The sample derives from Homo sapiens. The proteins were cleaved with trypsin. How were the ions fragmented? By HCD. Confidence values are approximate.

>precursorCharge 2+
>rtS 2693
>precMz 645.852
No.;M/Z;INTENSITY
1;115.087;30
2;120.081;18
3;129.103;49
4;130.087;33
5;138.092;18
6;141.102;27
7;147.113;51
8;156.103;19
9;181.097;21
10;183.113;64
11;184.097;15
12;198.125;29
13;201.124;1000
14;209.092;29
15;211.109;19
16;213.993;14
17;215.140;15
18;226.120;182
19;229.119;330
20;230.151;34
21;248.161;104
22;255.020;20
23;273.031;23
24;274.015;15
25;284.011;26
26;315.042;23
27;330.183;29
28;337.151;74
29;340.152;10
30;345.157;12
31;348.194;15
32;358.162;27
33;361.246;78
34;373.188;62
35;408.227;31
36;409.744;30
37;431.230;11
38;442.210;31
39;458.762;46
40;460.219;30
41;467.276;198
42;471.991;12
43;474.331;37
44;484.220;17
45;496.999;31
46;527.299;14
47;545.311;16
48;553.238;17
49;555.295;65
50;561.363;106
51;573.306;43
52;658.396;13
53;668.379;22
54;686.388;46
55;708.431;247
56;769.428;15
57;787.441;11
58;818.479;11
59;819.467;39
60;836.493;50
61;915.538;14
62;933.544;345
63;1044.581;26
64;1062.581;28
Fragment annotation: {"120.08": "imm F", "129.10": "y1-H2O", "130.09": "y1-NH3", "147.11": "y1", "198.13": "PQ-CO internal", "201.12": "a2", "211.11": "b2-H2O", "215.14": "IT internal", "226.12": "PQ internal", "229.12": "b2", "230.15": "y2-H2O", "248.16": "y2", "330.18": "FSI-H2O internal", "340.15": "b3-H2O", "348.19": "FSI internal", "358.16": "b3", "361.25": "y3", "373.19": "PQF internal", "409.74": "y7-H2O(2+)", "458.76": "y8-NH3(2+)", "460.22": "PQFS internal", "467.28": "y8(2+)", "474.33": "y4", "561.36": "y5", "573.31": "PQFSI internal", "686.39": "PQFSII internal", "708.43": "y6", "818.48": "y7-H2O", "819.47": "y7-NH3", "836.49": "y7", "915.54": "y8-H2O", "933.54": "y8", "1044.58": "y9-H2O", "1062.58": "y9"}
Top hit: DLEPQFSIITK [confident]
Modified residues: none
Theoretical neutral mass: 1289.6867 Da
Explained intensity: 82%
Cleavages seen: 9 of 10